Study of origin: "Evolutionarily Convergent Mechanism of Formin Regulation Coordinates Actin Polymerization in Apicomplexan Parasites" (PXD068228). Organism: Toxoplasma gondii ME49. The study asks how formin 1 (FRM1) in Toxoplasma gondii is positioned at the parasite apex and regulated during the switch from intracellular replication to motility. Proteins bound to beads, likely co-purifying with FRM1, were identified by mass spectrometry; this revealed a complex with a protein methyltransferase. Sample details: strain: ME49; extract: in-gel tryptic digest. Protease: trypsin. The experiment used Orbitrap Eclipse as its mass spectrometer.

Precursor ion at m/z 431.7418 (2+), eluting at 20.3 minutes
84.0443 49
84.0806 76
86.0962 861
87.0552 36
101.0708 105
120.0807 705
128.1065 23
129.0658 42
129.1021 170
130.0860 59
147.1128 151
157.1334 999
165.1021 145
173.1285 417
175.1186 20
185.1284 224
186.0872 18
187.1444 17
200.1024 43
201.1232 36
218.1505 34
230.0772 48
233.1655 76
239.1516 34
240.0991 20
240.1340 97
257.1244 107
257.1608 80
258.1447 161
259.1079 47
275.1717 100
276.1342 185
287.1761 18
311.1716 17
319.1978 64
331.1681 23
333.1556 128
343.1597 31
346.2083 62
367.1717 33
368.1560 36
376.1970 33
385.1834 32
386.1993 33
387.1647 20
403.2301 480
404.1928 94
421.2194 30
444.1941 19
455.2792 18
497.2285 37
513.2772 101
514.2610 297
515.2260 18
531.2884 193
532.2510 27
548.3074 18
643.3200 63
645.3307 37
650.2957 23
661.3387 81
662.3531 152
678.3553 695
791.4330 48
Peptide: ALFQGAQK (99%)
Mass error: -2.1 ppm
Explained intensity: 76%
Bonds covered: 7 of 7
Protein match: Preprotein translocase Sec61, putative (TGME49_269980, A0A125YSW4)
Residues: 113-120
Organism: Toxoplasma gondii
Explained peaks:
mz,ion
84.0443,imm(Q-NH3)
84.0806,imm(K-NH3)
86.0962,imm(L/I)
101.0708,imm(Q)
120.0807,imm(F)
129.0658,internal GA
129.1021,y1-H2O
130.0860,y1-NH3
147.1128,y1
157.1334,a2
185.1284,b2
186.0872,internal QG
200.1024,internal AQ
257.1244,internal QGA
257.1608,y2-H2O
258.1447,y2-NH3
275.1717,y2
276.1342,internal FQ
331.1681,y6-NH3(2+)
333.1556,internal FQG
346.2083,y3
385.1834,internal QGAQ
386.1993,y4-NH3
403.2301,y4
404.1928,internal FQGA
514.2610,y5-NH3
531.2884,y5
678.3553,y6
791.4330,y7